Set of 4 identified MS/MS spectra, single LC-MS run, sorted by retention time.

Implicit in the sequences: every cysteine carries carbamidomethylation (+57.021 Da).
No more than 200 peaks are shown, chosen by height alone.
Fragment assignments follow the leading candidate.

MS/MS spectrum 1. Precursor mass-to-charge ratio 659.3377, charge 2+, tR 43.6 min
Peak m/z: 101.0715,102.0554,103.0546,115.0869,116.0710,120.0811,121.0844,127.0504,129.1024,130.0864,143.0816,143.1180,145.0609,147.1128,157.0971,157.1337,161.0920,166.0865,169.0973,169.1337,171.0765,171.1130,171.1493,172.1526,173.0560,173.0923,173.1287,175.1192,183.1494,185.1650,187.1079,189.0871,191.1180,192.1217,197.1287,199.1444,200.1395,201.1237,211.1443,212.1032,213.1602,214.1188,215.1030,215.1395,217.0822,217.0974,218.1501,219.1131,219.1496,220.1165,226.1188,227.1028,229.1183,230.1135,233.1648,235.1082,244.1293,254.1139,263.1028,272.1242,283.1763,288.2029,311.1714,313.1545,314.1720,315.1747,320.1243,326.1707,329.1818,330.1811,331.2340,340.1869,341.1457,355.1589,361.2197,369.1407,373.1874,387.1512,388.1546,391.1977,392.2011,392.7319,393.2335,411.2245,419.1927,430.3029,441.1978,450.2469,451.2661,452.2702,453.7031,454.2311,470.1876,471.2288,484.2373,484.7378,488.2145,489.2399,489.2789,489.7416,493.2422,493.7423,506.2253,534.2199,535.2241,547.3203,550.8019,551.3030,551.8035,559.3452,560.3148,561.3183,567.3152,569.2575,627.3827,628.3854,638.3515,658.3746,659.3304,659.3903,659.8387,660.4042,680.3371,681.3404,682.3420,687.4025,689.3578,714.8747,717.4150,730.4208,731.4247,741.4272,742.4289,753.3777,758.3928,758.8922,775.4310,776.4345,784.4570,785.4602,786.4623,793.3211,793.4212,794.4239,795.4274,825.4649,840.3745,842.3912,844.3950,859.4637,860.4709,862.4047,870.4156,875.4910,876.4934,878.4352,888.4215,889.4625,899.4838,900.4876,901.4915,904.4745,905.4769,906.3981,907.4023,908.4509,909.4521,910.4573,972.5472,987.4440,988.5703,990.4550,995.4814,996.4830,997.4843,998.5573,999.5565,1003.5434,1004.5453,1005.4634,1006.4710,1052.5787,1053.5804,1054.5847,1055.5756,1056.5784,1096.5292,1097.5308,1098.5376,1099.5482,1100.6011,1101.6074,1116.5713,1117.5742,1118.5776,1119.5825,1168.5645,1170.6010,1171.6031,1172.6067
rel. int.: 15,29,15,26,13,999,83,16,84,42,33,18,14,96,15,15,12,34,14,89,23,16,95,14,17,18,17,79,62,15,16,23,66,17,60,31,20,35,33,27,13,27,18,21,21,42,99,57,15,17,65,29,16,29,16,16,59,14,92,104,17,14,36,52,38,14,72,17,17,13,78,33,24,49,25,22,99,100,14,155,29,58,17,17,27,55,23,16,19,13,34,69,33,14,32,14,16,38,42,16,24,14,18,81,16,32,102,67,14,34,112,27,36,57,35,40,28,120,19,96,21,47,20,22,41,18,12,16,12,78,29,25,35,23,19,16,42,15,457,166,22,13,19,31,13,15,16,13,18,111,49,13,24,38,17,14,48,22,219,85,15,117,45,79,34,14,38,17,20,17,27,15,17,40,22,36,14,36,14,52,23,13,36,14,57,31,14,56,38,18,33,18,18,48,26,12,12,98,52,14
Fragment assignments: 120.0811 imm. F | 784.4570 y7 | 899.4838 y8 | 785.4602 y7 iso1 | 391.1977 a4 | 272.1242 int. N[Deamidated]GV | 387.1512 int. N[Deamidated]GVD | 218.1501 y2 | 1170.6010 y11 | 147.1128 y1 | 263.1028 b2 | 900.4876 y8 iso1 | 129.1024 y1-H2O | 121.0844 imm. F iso1 | 534.2199 b5 | 331.2340 y3 | 320.1243 b3 | 454.2311 int. PQEV | 226.1188 int. PQ | 392.7319 y7^2+ | 1055.5756 y10 | 430.3029 y4 | 1171.6031 y11 iso1 | 355.1589 int. PQE | 130.0864 y1-NH3 | 567.3152 int. PQEVL | 998.5573 y9 | 201.1237 y2-NH3 | 559.3452 y5 | 470.1876 int. DPQE | 1056.5784 y10 iso1 | 392.2011 a4 iso1 | 102.0554 imm. E | 638.3515 int. PQEVLA | 419.1927 b4 | 341.1457 int. DPQ | 786.4623 y7 iso2 | 200.1395 y2-H2O | 215.1030 int. VD | 687.4025 y6 | 506.2253 a5 | 393.2335 y7^2+ iso1 | 173.0560 int. N[Deamidated]G | 987.4440 b9 | 187.1079 int. VD-CO | 235.1082 a2 | 450.2469 y8^2+ | 535.2241 b5 iso1 | 229.1183 int. EV | 185.1650 int. VL-CO | 157.0971 int. GV | 101.0715 imm. Q | 901.4915 y8 iso2 | 1172.6067 y11 iso2 | 999.5565 y9 iso1 | 388.1546 int. N[Deamidated]GVD iso1 | 145.0609 int. N[Deamidated]G-CO | 213.1602 int. VL
Top candidate: FN[Deamidated]GVDPQEVLAK (0.99)
PTMs: deamidation on N2 | Precursor mass error: -0.3 ppm | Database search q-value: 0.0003 | Order not shown by the fragments: none

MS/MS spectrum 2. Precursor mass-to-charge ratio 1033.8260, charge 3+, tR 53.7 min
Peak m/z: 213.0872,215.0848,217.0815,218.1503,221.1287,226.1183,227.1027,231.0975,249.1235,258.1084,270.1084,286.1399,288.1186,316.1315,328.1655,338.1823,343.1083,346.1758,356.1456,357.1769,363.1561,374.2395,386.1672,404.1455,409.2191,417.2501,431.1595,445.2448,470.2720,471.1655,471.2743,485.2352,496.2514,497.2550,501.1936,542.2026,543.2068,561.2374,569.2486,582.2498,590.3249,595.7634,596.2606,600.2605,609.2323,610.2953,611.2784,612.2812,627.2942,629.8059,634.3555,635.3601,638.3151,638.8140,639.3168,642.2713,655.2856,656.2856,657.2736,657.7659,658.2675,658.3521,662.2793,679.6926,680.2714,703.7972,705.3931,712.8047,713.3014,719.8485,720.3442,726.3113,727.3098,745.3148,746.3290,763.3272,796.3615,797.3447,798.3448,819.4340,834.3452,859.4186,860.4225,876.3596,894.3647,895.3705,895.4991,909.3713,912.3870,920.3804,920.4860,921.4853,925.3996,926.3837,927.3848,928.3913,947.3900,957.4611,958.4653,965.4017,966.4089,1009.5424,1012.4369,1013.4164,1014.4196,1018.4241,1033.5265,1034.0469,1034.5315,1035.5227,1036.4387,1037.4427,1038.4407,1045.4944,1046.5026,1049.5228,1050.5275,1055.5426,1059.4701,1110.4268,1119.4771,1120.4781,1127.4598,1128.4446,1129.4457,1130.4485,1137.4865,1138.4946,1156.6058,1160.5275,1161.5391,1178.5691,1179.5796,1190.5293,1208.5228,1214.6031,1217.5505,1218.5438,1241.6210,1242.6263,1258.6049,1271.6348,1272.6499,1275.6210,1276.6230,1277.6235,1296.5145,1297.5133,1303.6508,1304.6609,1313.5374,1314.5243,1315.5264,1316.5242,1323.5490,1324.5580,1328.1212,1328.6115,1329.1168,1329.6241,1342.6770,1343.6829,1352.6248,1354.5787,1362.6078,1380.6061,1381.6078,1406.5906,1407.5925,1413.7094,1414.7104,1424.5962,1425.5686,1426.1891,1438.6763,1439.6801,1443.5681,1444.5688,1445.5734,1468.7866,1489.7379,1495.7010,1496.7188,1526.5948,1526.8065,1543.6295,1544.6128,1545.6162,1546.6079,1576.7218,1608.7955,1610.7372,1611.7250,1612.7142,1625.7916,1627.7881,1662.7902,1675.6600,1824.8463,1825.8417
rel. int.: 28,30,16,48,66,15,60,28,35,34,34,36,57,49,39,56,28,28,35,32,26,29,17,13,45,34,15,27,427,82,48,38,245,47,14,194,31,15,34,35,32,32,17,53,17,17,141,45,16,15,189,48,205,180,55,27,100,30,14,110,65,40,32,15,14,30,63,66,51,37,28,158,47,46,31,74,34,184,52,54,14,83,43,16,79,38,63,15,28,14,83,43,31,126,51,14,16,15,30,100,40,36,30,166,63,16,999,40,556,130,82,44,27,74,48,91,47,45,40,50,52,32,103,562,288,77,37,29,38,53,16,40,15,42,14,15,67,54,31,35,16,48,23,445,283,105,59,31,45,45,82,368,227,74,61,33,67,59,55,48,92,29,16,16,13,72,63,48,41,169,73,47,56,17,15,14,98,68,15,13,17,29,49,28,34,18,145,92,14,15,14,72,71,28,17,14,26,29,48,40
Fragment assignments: 1275.6210 y12 | 1276.6230 y12 iso1 | 638.3151 y12^2+ | 634.3555 y6 | 638.8140 y12^2+ iso1 | 1277.6235 y12 iso2 | 1049.5228 y10 | 920.4860 y9 | 1610.7372 y15 | 1328.1212 y23^2+ | 221.1287 a2 | 705.3931 y7 | 1328.6115 y23^2+ iso1 | 1329.1168 y23^2+ iso2 | 639.3168 y12^2+ iso2 | 819.4340 y8 | 1824.8463 b15 | 218.1503 y2 | 1329.6241 y23^2+ iso3 | 635.3601 y6 iso1 | 1050.5275 y10 iso1 | 1304.6609 b11 iso1 | 1303.6508 b11 | 921.4853 y9 iso1 | 1178.5691 y11 | 1825.8417 b15 iso1 | 328.1655 b3-H2O | 719.8485 y13^2+ | 356.1456 int. PEE | 249.1235 b2 | 417.2501 a4 | 374.2395 y4 | 1495.7010 y14 | 720.3442 y13^2+ iso1 | 346.1758 b3 | 445.2448 b4 | 642.2713 int. PEETNA | 1426.1891 y25^2+ | 1489.7379 b12 | 1258.6049 y12-NH3 | 1438.6763 y13 | 629.8059 y12-NH3^2+ | 1179.5796 y11 iso1 | 1439.6801 y13 iso1
Top candidate: FTPVPFKEEDLWN[Deamidated]GYPEETNAPYGVAK (0.98)
PTMs: deamidation on N13 | Precursor mass error: +0.4 ppm | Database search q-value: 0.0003 | Order not shown by the fragments: F1-T2, P5-L11, P22-Y23, G24-V25, A26-K27

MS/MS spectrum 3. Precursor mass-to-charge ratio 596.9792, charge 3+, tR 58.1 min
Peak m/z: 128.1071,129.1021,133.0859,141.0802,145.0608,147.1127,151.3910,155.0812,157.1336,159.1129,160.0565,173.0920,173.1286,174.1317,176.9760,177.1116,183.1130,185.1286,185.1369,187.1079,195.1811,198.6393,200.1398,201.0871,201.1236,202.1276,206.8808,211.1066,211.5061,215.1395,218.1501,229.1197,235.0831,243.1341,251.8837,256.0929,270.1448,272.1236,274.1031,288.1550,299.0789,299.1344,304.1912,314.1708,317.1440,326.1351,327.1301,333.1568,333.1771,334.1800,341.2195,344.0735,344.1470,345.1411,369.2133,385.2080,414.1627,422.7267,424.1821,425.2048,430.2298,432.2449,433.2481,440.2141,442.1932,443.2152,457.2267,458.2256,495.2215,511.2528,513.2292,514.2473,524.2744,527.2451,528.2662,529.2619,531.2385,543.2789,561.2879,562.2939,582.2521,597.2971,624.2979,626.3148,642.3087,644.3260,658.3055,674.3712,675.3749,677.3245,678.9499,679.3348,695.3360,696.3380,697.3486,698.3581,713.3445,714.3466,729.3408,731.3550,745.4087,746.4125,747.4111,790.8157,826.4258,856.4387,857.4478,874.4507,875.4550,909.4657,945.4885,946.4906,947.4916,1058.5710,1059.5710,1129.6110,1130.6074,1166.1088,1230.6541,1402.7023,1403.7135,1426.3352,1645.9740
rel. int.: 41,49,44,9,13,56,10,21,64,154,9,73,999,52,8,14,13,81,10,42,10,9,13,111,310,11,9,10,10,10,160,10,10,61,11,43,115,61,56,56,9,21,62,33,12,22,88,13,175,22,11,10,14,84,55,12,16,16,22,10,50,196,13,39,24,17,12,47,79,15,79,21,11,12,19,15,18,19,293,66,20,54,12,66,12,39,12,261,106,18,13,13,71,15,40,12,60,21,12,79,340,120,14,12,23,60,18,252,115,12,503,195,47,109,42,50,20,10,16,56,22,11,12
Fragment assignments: 173.1286 a2 | 945.4885 y9 | 745.4087 y7 | 201.1236 b2 | 561.2879 y5 | 674.3712 y6 | 874.4507 y8 | 432.2449 y4 | 946.4906 y9 iso1 | 333.1771 y3 | 218.1501 y2 | 159.1129 int. SV-CO | 746.4125 y7 iso1 | 875.4550 y8 iso1 | 270.1448 b3-H2O | 201.0871 int. AE | 1058.5710 y10 | 675.3749 y6 iso1 | 345.1411 int. N[Deamidated]GTA | 185.1286 int. AI | 731.3550 b8 | 173.0920 int. TA | 562.2939 y5 iso1 | 157.1336 int. AI-CO | 243.1341 int. LE | 272.1236 int. VN[Deamidated]G | 856.4387 y8-H2O | 713.3445 b8-H2O | 288.1550 b3 | 147.1127 y1 | 274.1031 int. N[Deamidated]GT | 1402.7023 y14 | 369.2133 b4-H2O | 174.1317 a2 iso1 | 1129.6110 y11 | 129.1021 y1-H2O | 947.4916 y9 iso2 | 256.0929 int. N[Deamidated]GT-H2O | 1059.5710 y10 iso1 | 187.1079 int. SV | 314.1708 int. IAE | 826.4258 b9-H2O | 334.1800 y3 iso1 | 326.1351 int. EVD-H2O | 1403.7135 y14 iso1 | 714.3466 b8-H2O iso1 | 155.0812 int. TA-H2O | 1130.6074 y11 iso1 | 543.2789 y5-H2O | 857.4478 y8-H2O iso1 | 443.2152 int. EALE | 1230.6541 y12 | 747.4111 y7 iso2 | 344.1470 int. EVD | 183.1130 b2-H2O | 200.1398 y2-H2O | 433.2481 y4 iso1 | 385.2080 int. AIAE | 457.2267 int. LEVD | 642.3087 b7-H2O | 202.1276 b2 iso1 | 211.1066 int. EV-H2O | 229.1197 int. EV | 215.1395 int. LE-CO
Top candidate: SISVN[Deamidated]GTAIAEALEVDAK (0.90)
PTMs: deamidation on N5 | Precursor mass error: +0.3 ppm | Order not shown by the fragments: S1-I2, N5-G6

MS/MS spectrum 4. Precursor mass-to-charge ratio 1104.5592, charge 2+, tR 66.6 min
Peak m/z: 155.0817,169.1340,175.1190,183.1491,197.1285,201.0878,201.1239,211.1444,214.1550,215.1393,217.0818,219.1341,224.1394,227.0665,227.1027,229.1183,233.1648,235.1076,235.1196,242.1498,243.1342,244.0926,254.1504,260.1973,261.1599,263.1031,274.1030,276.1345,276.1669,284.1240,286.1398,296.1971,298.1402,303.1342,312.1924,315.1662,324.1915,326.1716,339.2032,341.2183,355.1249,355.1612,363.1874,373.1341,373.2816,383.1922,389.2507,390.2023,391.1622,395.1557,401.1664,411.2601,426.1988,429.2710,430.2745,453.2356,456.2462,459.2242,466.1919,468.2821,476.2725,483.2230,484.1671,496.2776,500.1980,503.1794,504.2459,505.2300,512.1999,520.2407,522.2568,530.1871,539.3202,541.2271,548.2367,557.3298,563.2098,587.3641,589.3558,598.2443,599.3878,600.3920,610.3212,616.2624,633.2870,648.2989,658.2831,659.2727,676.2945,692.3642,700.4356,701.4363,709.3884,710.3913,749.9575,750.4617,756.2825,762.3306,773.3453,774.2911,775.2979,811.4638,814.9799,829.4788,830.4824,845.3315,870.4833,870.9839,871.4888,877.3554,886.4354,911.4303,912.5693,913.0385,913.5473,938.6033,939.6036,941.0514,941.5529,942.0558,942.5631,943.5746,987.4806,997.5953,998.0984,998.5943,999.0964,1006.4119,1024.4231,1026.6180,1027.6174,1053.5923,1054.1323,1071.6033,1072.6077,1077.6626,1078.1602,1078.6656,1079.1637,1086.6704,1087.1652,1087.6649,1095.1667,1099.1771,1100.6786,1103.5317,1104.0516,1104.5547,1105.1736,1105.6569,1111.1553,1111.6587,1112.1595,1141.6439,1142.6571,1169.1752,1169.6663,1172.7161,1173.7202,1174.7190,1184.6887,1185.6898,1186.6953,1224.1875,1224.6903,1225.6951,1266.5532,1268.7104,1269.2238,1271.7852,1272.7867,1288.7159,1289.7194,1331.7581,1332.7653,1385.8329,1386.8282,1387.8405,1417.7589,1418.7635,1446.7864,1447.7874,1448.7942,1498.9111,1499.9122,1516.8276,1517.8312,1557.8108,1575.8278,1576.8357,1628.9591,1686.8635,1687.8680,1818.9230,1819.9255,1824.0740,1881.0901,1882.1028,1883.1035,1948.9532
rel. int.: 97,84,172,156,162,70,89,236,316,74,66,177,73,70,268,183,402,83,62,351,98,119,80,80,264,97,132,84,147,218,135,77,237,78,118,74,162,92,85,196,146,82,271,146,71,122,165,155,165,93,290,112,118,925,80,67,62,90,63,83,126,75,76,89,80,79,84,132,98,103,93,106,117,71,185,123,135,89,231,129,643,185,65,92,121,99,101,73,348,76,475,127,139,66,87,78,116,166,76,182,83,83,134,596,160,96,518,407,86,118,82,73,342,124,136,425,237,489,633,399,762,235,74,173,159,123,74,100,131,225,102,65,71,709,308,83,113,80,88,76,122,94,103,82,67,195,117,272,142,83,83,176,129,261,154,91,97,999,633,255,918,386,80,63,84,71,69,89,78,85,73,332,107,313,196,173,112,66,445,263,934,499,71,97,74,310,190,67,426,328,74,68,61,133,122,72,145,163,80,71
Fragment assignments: 1446.7864 y12 | 1184.6887 y10 | 942.5631 y8 | 1071.6033 y9 | 599.3878 y5 | 829.4788 y7 | 1447.7874 y12 iso1 | 700.4356 y6 | 1575.8278 y13 | 233.1648 a2 | 1185.6898 y10 iso1 | 1576.8357 y13 iso1 | 1331.7581 y11 | 1072.6077 y9 iso1 | 1104.5547 prec^2+ | 261.1599 b2 | 943.5746 y8 iso1 | 1332.7653 y11 iso1 | 600.3920 y5 iso1 | 175.1190 y1 | 762.3306 b6 | 389.2507 y3 | 830.4824 y7 iso1 | 390.2023 b3 | 276.1669 y2 | 373.1341 int. EDQ | 355.1249 int. EDQ-H2O | 1818.9230 y15 | 505.2300 b4 | 1024.4231 b8 | 701.4363 y6 iso1 | 1819.9255 y15 iso1 | 633.2870 b5 | 312.1924 int. TPI | 877.3554 b7 | 1006.4119 b8-H2O | 616.2624 b5-NH3 | 811.4638 y7-H2O | 1186.6953 y10 iso2 | 1448.7942 y12 iso2 | 1266.5532 b10 | 1686.8635 y14-NH3 | 1557.8108 y13-H2O | 1053.5923 y9-H2O | 1687.8680 y14-NH3 iso1
Top candidate: FLEDQEN[Deamidated]FLEIETPILTR (0.99)
PTMs: deamidation on N7 | Precursor mass error: +1.8 ppm | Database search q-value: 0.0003 | Order not shown by the fragments: F1-L2, P14-I15

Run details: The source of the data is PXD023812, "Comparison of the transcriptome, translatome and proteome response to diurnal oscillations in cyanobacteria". Organism: Synechocystis sp. PCC 6803 substr. GT-I. Recorded for this sample: strain: PCC 6803 substrain GT-I; material: cells; medium: BG-11; setting: turbidostat photobioreactor, artificial day-night light regime, 7% CO2. Protease for the digest: trypsin. Precursors were fragmented using HCD; instrument: Q Exactive HF.